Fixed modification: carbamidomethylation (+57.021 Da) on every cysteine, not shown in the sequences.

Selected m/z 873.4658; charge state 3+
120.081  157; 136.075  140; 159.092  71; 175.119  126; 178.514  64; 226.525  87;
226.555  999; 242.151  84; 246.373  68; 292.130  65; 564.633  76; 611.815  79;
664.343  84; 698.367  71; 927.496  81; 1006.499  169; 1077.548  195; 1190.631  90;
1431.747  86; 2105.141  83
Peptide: AESDAVLQLLFLQIAENVDFQVR, probability 90%
Mods: none
Formula: C118H188N30O37
Calculated mass: 2617.3752 Da
Precursor error: +0.2 ppm
Intensity explained: 34%
Bonds covered: 7 of 22
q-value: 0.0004
Peaks accounted for:
imm F	120.08
y(1)	175.12
y(5)	664.34
b(9)	927.50
y(8)	1006.50
y(9)	1077.55
y(10)	1190.63
y(12)	1431.75

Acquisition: Sample species: Fomitopsis pinicola. The proteins were cleaved with trypsin. Acquired on Orbitrap Exploris 480.